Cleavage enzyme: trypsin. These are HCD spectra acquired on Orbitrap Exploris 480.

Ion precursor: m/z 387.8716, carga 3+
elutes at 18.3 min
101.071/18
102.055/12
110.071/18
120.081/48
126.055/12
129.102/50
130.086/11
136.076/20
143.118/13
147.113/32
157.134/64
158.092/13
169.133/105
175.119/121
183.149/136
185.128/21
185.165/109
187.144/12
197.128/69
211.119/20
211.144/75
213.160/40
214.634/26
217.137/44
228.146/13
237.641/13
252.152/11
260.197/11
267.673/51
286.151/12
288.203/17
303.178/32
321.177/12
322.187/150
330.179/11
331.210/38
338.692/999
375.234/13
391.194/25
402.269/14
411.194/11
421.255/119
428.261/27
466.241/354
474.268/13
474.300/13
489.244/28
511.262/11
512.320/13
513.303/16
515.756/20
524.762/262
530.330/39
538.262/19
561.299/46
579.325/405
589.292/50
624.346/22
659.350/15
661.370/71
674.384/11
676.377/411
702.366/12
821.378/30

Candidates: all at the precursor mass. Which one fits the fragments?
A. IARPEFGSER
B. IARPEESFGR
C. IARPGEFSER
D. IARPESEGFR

Option C, IARPGEFSER. For the b and y ions, the match counts are 7 for A, 7 for B, 9 for C and 7 for D.

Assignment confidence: 99%
Annotated peaks:
175.119  y1
391.194  y3
538.262  y4
821.378  y7
411.194  y7++
489.244  y8++
524.762  y9++
185.128  b2
624.346  b6
158.092  y1-NH3
286.151  y2-H2O
515.756  y9-H2O++
421.255  b4-NH3
157.134  a2
102.055  immonium E
120.081  immonium F